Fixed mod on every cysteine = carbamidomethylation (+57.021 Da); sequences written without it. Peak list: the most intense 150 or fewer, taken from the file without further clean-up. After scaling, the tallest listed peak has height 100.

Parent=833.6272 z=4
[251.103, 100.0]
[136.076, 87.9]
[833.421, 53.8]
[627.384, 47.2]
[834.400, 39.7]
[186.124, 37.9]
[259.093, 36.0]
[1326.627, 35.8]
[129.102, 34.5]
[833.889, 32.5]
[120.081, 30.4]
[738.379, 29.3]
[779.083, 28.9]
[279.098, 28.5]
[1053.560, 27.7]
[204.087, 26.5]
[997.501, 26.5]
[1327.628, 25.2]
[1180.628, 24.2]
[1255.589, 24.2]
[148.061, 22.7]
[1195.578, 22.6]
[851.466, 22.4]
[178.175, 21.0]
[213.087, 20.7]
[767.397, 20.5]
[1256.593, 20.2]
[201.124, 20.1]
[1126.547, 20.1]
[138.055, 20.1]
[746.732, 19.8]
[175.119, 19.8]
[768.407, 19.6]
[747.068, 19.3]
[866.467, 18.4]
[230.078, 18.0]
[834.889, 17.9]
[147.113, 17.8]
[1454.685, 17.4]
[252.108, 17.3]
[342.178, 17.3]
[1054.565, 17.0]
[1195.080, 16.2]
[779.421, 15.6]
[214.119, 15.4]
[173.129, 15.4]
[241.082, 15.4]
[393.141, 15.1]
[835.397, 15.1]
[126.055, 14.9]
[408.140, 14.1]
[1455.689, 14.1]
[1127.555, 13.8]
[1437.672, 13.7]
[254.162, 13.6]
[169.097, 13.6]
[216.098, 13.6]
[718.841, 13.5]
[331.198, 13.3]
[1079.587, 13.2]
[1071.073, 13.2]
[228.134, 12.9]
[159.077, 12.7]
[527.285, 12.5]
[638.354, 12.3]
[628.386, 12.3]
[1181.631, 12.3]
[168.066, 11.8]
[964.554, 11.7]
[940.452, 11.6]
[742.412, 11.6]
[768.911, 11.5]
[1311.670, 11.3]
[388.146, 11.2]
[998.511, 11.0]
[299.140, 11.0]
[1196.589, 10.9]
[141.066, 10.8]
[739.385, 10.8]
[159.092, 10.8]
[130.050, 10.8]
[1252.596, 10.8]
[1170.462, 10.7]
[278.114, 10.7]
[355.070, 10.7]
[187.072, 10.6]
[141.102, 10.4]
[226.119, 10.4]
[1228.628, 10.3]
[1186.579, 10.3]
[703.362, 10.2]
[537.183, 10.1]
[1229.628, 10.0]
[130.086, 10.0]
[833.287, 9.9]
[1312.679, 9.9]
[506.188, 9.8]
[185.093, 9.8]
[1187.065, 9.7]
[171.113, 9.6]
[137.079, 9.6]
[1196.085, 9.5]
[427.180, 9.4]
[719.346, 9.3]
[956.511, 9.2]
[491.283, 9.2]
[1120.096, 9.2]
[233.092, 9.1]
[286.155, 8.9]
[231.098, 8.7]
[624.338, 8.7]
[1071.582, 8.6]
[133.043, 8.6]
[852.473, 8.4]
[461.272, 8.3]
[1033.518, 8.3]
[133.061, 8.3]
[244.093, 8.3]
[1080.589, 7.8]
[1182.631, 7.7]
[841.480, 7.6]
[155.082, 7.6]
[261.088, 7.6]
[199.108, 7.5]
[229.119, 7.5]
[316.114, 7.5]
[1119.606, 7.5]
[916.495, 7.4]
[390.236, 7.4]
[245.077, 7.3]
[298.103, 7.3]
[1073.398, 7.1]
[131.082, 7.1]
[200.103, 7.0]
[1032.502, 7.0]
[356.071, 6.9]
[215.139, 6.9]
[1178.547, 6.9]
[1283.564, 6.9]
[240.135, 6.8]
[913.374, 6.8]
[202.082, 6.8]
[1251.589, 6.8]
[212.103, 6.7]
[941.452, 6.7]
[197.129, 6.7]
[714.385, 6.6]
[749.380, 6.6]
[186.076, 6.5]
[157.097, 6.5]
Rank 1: GTNDYYNDPNGNHLTESQMTDLINYAKDK 99%
Mods: none | Monoisotopic mass: 3330.4735 Da | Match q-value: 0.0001 | Observed mass: 3330.480 Da | Order taken from the database: G1-T2, N3-D4, Y5-N7, P9-Q18, K27-D28
Fragment matches:
y1	147.113
y3	390.236
y4	461.272
y5	624.338
y6	738.379
y7	851.466
y8	964.554
y9	1079.587
y10	1180.628
y11	1311.670
y21++	1195.080
y22++	1252.596
b2	159.077
b4	388.146
y1-H2O	129.102
y1-NH3	130.086
y21-NH3++	1186.579
b2-H2O	141.066
a2	131.082
imm. Y	136.076
imm. Y M+1	137.079
y6 M+1	739.385
y7 M+1	852.473
y9 M+1	1080.589
y10 M+1	1181.631
y10 M+2	1182.631
y21++ M+1	1195.578
y21++ M+2	1196.085
y21++ M+3	1196.589
y11 M+1	1312.679

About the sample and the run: Enzyme used for proteolysis: trypsin. Note that the data were acquired on Orbitrap Fusion Lumos with HCD fragmentation.